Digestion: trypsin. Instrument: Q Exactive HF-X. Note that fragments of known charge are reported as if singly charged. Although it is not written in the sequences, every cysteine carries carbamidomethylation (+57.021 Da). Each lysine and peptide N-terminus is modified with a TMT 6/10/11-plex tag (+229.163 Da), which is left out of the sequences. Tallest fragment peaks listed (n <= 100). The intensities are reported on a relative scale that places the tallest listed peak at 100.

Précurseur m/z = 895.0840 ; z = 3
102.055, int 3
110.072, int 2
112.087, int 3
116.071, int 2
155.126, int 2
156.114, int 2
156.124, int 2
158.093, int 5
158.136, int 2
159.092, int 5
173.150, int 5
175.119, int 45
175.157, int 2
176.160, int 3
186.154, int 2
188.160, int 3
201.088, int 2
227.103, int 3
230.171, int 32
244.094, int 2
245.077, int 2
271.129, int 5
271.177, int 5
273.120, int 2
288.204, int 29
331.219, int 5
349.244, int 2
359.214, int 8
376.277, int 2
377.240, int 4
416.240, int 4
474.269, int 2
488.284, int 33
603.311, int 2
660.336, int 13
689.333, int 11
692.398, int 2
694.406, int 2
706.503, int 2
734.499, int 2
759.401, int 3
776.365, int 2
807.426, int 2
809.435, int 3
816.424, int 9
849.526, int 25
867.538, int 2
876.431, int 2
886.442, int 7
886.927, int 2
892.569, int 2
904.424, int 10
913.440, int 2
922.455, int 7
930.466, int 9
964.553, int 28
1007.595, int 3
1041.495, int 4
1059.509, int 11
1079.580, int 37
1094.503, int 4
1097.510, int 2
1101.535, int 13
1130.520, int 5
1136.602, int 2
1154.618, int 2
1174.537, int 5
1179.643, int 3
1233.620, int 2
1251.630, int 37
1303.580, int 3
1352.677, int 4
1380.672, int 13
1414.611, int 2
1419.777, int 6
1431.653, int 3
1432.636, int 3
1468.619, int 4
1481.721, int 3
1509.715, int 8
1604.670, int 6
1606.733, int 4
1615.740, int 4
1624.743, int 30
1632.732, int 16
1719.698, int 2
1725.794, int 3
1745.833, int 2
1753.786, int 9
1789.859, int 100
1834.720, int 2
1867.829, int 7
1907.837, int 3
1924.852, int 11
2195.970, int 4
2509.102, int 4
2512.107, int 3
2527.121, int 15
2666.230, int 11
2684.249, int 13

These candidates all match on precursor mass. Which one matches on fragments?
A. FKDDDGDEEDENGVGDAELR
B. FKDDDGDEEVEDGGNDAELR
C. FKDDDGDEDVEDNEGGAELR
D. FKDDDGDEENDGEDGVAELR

Result: A, FKDDDGDEEDENGVGDAELR.

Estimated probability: 0.99
Assigned peaks: 175.119 [y1]; 1079.580 [b5]; 1251.630 [b7]; 488.284 [y4]; 230.171 [intact tag]; 1624.743 [b10]; 288.204 [y2]; 964.553 [b4]; 849.526 [b3]; 660.336 [y6]; 1380.672 [b8]; 1059.509 [y10]; 1924.852 [b13]; 1753.786 [b11]; 930.466 [y9]; 816.424 [y8]; 1509.715 [b9]; 1867.829 [b12]; 1604.670 [y15]; 158.093 [y1-NH3]; 271.177 [y2-NH3]; 1174.537 [y11]; 1352.677 [a8]; 2195.970 [b16]; 1606.733 [b10-H2O]; 1041.495 [y10-H2O]; 377.240 [b1]; 1481.721 [a9]; 759.401 [y7]; 112.087 [imm R-NH3]; 1907.837 [b13-NH3]; 1725.794 [a11]; 102.055 [imm E]; 1303.580 [y12]; 201.088 [internal AE]; 1719.698 [y16]; 734.499 [b2]; 349.244 [a1]; 1136.602 [b6]; 603.311 [y5]; 913.440 [y9-NH3]; 474.269 [b4-NH3^2+]; 244.094 [internal EN]; 706.503 [a2]; 1414.611 [y13-H2O]; 1233.620 [b7-H2O]; 245.077 [internal DE]; 1834.720 [y17]